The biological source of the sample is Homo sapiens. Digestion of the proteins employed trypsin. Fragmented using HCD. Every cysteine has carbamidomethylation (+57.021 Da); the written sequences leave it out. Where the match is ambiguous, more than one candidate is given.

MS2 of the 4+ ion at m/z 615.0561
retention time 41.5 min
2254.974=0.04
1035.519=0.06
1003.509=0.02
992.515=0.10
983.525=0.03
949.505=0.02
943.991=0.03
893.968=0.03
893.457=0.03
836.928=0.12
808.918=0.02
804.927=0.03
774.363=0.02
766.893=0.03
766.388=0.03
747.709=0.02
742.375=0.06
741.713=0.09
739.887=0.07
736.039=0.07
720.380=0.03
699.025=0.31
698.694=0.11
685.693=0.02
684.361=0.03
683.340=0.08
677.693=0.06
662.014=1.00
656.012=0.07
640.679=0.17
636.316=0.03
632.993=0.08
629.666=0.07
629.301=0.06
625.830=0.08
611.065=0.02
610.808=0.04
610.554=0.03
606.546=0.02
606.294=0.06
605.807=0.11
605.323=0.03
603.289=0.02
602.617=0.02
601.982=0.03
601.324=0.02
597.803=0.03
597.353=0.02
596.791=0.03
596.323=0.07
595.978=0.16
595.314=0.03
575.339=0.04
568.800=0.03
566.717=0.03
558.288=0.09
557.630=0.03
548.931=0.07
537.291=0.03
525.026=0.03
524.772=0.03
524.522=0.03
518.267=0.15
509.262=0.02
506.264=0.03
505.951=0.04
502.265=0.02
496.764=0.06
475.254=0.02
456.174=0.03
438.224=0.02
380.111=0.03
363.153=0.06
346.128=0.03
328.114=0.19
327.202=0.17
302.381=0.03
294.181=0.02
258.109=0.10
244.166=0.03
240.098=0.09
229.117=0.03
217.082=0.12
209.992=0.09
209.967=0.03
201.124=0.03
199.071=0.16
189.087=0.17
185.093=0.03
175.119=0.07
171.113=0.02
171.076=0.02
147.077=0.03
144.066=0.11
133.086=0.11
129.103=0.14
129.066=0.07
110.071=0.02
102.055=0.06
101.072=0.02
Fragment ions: 175.119 y1 +R, 636.316 y5, 1035.519 y9, 518.267 y9 2+, 625.830 y11 2+ +SK, 683.340 y12 2+ +D, 739.887 y13 2+ +L, 836.928 y15 2+ +GH, 558.288 y15 3+, 893.457 y16 2+ +L, 595.978 y16 3+, 943.991 y17 2+ +T, 629.666 y17 3+, 992.515 y18 2+ +P, 662.014 y18 3+, 747.709 y20 3+ +EQ, 217.082 b2 +DT, 346.128 b3 +E, 509.262 y9-H2O 2+, 804.927 y15-CH4SO 2+, 983.525 y18-H2O 2+, 199.071 b2-H2O, 328.114 b3-H2O, 456.174 b4-H2O, 189.087 a2, 610.554 p-H2O 4+, 610.808 p-NH3 4+, 171.113 internal LG, 185.093 internal PS, 201.124 internal LD-CO, 229.117 internal LD, 240.098 internal EQ-H2O, 258.109 internal EQ, 101.072 immonium Q, 102.055 immonium E, 110.071 immonium H
Ranked matches:
1) DTEQPTLGHLDSKPSSKSNM(+15.99)IR | very high, 99%
Calculated mass: 2456.1966 Da; Precursor error: -0.5 ppm; Bonds covered: 12 of 21; Species: Homo sapiens; Order not shown by the fragments: D1-T2, G8-H9, S12-K13, P14-K17, S18-I21